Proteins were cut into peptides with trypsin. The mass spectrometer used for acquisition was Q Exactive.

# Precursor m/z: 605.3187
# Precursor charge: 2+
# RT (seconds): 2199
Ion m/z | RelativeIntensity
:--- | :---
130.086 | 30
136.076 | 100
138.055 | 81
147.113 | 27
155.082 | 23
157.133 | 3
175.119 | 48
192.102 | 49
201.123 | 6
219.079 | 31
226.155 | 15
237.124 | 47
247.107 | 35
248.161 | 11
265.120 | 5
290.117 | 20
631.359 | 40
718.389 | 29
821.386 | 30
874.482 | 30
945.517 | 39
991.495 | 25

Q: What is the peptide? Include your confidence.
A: YTAGVSPKVC(cam)K (confidence 0.99)

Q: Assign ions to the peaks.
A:
- 130.086: y1-NH3
- 136.076: Y immonium
- 147.113: y1
- 226.155: PK internal
- 237.124: a2
- 247.107: b2-H2O
- 265.120: b2
- 290.117: y2-NH3
- 631.359: y5
- 718.389: y6
- 874.482: y8
- 945.517: y9